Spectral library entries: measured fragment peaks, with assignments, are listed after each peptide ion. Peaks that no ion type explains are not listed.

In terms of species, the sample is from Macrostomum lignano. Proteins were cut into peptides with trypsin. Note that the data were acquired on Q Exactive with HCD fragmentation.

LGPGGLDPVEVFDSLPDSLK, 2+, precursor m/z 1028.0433
(120.081, 34) = imm. F
(129.103, 33) = y1-H2O
(130.087, 13) = y1-NH3
(143.118, 7) = a2
(147.113, 17) = y1
(212.104, 44) = GPG internal
(260.197, 9) = y2
(269.125, 12) = GPGG internal
(282.109, 9) = PDS-H2O internal
(297.192, 38) = a4
(300.119, 24) = PDS internal
(325.187, 34) = b4
(326.171, 21) = LDP internal
(343.161, 8) = GGLD internal
(347.229, 27) = y3
(354.214, 39) = a5
(382.209, 35) = b5
(413.203, 8) = DSLP internal
(425.240, 15) = LDPV internal
(440.214, 100) = PGGLD internal
(467.298, 24) = a6
(477.281, 7) = b6-H2O
(495.292, 12) = b6
(559.309, 94) = y5
(592.310, 9) = b7-H2O
(610.320, 16) = b7
(672.392, 7) = y6
(687.339, 9) = PVEVFD internal
(759.427, 17) = y7
(874.450, 7) = y8
(1021.518, 11) = y9
(1445.748, 12) = y13
Estimated probability: 90%

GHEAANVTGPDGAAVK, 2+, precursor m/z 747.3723
(110.072, 15) = imm. H
(115.087, 5) = AA-CO internal
(129.102, 22) = y1-H2O
(130.087, 10) = y1-NH3
(143.082, 4) = AA internal
(147.113, 19) = y1
(167.093, 25) = a2
(186.087, 3) = AN internal
(195.088, 100) = b2
(200.103, 3) = GAA internal
(246.181, 9) = y2
(257.125, 4) = AAN internal
(267.109, 3) = HE internal
(270.108, 5) = GPD internal
(296.136, 3) = a3
(306.120, 12) = b3-H2O
(317.218, 9) = y3
(324.130, 56) = b3
(367.174, 3) = a4
(395.168, 26) = b4
(438.211, 4) = a5
(445.277, 23) = y5
(466.205, 19) = b5
(563.221, 6) = b6-NH3
(580.247, 12) = b6
(641.821, 3) = y14-NH3^2+
(651.319, 5) = a7
(657.357, 9) = y7
(662.290, 4) = b7-NH3
(679.317, 13) = b7
(714.380, 22) = y8
(738.863, 4) = precursor-NH3^2+
(763.338, 4) = b8-NH3
(780.363, 5) = b8
(815.426, 27) = y9
(837.382, 4) = b9
(914.495, 8) = y10
(1028.537, 12) = y11
(1099.573, 11) = y12
(1170.613, 14) = y13
(1248.560, 3) = b14
(1299.652, 13) = y14
Estimated probability: 99%

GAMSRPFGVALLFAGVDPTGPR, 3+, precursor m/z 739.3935
(101.072, 6) = a2
(104.053, 5) = imm. M
(120.081, 83) = imm. F
(129.066, 3) = b2
(155.082, 3) = GP internal
(157.134, 6) = AL-CO internal
(175.119, 8) = y1
(185.128, 5) = AL internal
(191.118, 8) = FA-CO internal
(217.134, 9) = PF-CO internal
(219.113, 5) = FA internal
(228.135, 6) = GVA internal
(233.165, 7) = LF-CO internal
(245.129, 4) = PF internal
(255.145, 4) = y2-NH3
(261.160, 5) = LF internal
(276.134, 6) = FAG internal
(302.150, 4) = PFG internal
(312.167, 4) = y3-NH3
(329.193, 4) = y3
(452.228, 5) = b9^2+
(487.748, 15) = b10^2+
(503.239, 4) = b5
(509.280, 3) = y5-H2O
(510.268, 5) = y5-NH3
(527.294, 100) = y5
(544.291, 7) = b11^2+
(600.831, 3) = b12^2+
(642.320, 9) = y6
(741.388, 6) = y7
(798.412, 36) = y8
(804.381, 5) = b8
(869.448, 18) = y9
(903.452, 7) = b9
(974.490, 21) = b10
(1016.518, 15) = y10
(1059.576, 8) = a11
(1087.573, 19) = b11
(1172.658, 7) = a12
(1200.656, 7) = b12
Estimated probability: 99%

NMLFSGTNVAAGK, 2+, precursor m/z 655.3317
(104.053, 15) = imm. M
(120.081, 66) = imm. F
(129.102, 35) = y1-H2O
(130.086, 7) = y1-NH3
(143.118, 10) = VA-CO internal
(147.113, 8) = y1
(171.113, 7) = VA internal
(186.124, 9) = y2-H2O
(204.135, 18) = y2
(207.113, 36) = FS-CO internal
(218.096, 100) = a2
(229.065, 15) = b2-NH3
(235.107, 9) = FS internal
(246.091, 65) = b2
(275.171, 24) = y3
(285.155, 7) = NVA internal
(341.163, 7) = b3-H2O
(342.147, 10) = b3-NH3
(346.209, 40) = y4
(359.175, 68) = b3
(717.387, 10) = y8
(804.422, 32) = y9
(951.492, 25) = y10
(1064.569, 8) = y11
Estimated probability: 99%

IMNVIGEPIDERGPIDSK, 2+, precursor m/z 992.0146
(102.055, 3) = imm. E
(104.053, 4) = imm. M
(129.102, 14) = y1-H2O
(130.086, 4) = y1-NH3
(143.118, 11) = IG-CO internal
(147.113, 5) = y1
(171.113, 10) = IG internal
(186.124, 42) = NV-CO internal
(201.123, 4) = ID-CO internal
(214.119, 18) = NV internal
(217.137, 35) = a2
(229.118, 6) = ID internal
(234.145, 27) = y2
(245.132, 32) = b2
(246.091, 23) = MN internal
(300.155, 15) = IGE internal
(326.170, 6) = PID internal
(327.203, 15) = NVI internal
(345.159, 22) = MNV internal
(349.171, 8) = y3
(359.175, 100) = b3
(430.249, 34) = a4
(441.216, 5) = b4-NH3
(458.244, 43) = b4
(543.330, 5) = a5
(571.327, 4) = b5
(613.824, 8) = y11^2+
(616.328, 4) = y6
(668.334, 5) = PIDERG internal
(706.852, 5) = y13^2+
(763.398, 6) = y14^2+
(772.431, 4) = y7
(901.475, 19) = y8
(1016.496, 3) = y9
(1226.641, 22) = y11
(1412.706, 15) = y13
(1525.785, 7) = y14
Estimated probability: 99%